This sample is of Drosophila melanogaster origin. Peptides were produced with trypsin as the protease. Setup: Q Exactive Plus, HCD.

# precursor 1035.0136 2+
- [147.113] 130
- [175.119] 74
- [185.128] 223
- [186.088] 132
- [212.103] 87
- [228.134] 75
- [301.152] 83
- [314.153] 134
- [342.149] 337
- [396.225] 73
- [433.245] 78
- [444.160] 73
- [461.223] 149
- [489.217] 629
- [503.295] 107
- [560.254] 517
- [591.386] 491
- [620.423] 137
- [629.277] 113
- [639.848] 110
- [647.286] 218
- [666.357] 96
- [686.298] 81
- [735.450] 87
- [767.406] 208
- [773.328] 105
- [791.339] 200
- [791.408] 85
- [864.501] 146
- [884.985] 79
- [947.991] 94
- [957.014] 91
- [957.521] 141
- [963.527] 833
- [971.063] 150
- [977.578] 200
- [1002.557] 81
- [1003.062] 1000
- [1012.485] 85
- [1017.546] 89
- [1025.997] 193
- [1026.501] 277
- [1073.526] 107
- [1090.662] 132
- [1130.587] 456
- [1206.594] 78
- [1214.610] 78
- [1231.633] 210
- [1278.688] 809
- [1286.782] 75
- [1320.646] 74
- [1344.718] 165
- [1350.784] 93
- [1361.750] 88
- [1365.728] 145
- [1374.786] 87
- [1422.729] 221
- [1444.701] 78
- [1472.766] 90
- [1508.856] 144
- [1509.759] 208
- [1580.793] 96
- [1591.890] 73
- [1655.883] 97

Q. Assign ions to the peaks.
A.
y1	147.113
y4	503.295
y5	666.357
y6	767.406
y8	963.527
y11	1278.688
y11++	639.848
y12	1365.728
y13	1422.729
y14	1509.759
b2	342.149
b3	489.217
b4	560.254
b5	647.286
b7	791.339
y9-NH3	1017.546
b5-H2O	629.277
b6-H2O	686.298
b7-H2O	773.328
a2	314.153
a3	461.223
parent-NH3++	1026.501

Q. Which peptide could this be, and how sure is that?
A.
1. C[Nethylmaleimide]IFASGSPFAPVTYNNKK (99%)